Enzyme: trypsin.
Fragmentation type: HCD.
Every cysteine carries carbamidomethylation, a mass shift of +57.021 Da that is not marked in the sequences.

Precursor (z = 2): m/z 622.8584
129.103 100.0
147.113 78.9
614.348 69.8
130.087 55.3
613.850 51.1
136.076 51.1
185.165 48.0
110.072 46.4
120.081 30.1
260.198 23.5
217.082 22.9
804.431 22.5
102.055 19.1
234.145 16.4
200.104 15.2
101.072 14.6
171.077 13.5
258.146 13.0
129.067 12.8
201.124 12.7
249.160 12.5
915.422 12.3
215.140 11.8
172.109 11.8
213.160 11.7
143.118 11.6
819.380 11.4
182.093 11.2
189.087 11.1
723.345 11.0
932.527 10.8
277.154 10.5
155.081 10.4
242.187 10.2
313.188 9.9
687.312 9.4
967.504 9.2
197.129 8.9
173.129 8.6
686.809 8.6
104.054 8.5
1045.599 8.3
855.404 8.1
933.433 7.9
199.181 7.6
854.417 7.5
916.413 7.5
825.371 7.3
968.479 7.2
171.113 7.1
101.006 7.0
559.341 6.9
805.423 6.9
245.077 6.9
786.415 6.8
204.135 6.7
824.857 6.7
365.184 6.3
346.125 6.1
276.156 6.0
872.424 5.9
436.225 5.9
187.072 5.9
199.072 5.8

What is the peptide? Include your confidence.
QALKNMGEILK (very high, 99%)

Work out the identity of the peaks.
| m/z | ion |
|---|---|
| 129.10 | y1-H2O |
| 147.11 | y1 |
| 614.35 | p-NH3^2+ |
| 130.09 | y1-NH3 |
| 613.85 | p-H2O^2+ |
| 260.20 | y2 |
| 804.43 | y7 |
| 102.06 | imm(E) |
| 200.10 | b2 |
| 101.07 | a1 |
| 172.11 | a2 |
| 182.09 | b2-H2O |
| 932.53 | y8 |
| 242.19 | y2-H2O |
| 313.19 | b3 |
| 967.50 | b9-H2O |
| 104.05 | imm(M) |
| 855.40 | b8-NH3 |
| 854.42 | b8-H2O |
| 559.34 | y5 |
| 786.42 | y7-H2O |
| 872.42 | b8 |
| 187.07 | internal GE |

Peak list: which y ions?
y1, y2, y5, y7 and y8.

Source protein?
2-iminobutanoate/2-iminopropanoate deaminase (RIDA, P52758), residues 57 to 67.